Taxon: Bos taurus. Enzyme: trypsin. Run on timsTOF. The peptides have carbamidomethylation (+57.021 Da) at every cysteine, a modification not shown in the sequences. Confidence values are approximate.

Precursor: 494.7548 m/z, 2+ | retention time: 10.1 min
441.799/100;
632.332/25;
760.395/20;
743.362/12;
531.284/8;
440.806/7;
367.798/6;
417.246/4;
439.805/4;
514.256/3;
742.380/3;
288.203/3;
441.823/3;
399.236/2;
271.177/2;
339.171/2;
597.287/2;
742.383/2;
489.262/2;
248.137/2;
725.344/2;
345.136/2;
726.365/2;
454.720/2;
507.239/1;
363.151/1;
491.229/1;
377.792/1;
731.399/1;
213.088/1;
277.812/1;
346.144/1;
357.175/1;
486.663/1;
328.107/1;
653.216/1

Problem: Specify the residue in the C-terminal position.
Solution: That is arginine (R).

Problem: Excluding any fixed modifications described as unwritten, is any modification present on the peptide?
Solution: No modifications to list.

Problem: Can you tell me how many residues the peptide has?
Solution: Its length is 8 residues.

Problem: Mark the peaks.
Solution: y(2) at 288.203; y(3) at 417.246; y(4) at 531.284; y(5) at 632.332; y(6) at 760.395; b(3) at 357.175; y(2)-NH3 at 271.177; y(3)-H2O at 399.236; y(4)-NH3 at 514.256; y(6)-H2O at 742.383; y(6)-NH3 at 743.362; b(3)-H2O at 339.171

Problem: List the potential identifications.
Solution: EVQTNELR [99%]

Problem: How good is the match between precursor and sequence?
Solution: We calculate m/z 494.7565, so the error is -3.5 ppm.

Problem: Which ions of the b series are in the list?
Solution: b3.

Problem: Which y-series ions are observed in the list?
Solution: y2, y3, y4, y5 and y6.